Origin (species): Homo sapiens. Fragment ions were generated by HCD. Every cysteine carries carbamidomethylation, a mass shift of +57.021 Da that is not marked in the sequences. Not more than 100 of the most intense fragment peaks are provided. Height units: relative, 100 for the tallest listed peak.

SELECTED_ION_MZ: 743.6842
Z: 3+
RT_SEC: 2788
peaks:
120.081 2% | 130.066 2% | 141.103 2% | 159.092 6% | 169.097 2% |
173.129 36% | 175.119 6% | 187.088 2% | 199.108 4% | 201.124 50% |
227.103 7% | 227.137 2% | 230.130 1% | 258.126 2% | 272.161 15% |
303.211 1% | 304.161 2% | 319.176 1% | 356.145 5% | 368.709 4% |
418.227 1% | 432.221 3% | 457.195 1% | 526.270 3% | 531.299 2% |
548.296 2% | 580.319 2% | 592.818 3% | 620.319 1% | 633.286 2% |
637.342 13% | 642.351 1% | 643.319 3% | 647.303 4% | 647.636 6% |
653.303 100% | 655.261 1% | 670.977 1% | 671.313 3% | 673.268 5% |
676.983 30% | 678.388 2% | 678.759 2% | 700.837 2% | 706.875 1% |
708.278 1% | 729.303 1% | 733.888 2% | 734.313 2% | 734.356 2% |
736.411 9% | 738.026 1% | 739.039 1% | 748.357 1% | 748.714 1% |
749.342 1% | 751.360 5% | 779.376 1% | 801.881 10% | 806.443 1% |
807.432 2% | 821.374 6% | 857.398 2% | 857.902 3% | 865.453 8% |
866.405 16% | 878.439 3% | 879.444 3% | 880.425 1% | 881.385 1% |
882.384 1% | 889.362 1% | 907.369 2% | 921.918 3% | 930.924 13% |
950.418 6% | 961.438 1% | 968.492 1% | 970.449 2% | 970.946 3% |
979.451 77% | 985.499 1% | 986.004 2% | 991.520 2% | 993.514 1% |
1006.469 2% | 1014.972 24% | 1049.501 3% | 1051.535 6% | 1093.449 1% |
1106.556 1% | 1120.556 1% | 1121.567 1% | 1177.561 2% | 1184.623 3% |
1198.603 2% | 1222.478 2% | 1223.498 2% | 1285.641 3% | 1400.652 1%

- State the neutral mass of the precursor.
  It is 2228.031 Da, since (m/z − 1.00728) × 3 gives that value.

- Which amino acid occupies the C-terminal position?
  R, that is, arginine.

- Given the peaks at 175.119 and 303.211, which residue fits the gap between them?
  The match is lysine (K): gap 128.092, residue mass 128.095.

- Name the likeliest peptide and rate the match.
  SLAPEETTDSFWEVGNYKR, secure

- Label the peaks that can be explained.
  y1 (175.119) | y2 (303.211) | y4 (580.319) | y5 (637.342) | y5(2+) (319.176) | y6 (736.411) | y6(2+) (368.709) | y7 (865.453) | y8 (1051.535) | y8(2+) (526.270) | y9 (1198.603) | y10 (1285.641) | y10(2+) (643.319) | y11 (1400.652) | y11(2+) (700.837) | y12(2+) (751.360) | y13(2+) (801.881) | y14(2+) (866.405) | y15(2+) (930.924) | y16(2+) (979.451) | y16(3+) (653.303) | y17(2+) (1014.972) | y17(3+) (676.983) | b2 (201.124) | b3 (272.161) | y5-17 (620.319) | y14-18(2+) (857.398) | y15-18(2+) (921.918) | y16-18(2+) (970.449) | y16-17(2+) (970.946) | a2 (173.129) | int AP-28 (141.103) | int AP (169.097) | int PE-28 (199.108) | int PE (227.103) | int PEE (356.145) | int PEET (457.195) | int PEETTD (673.268) | imm F (120.081) | imm W (159.092) | y14-18(2+)+i (857.902)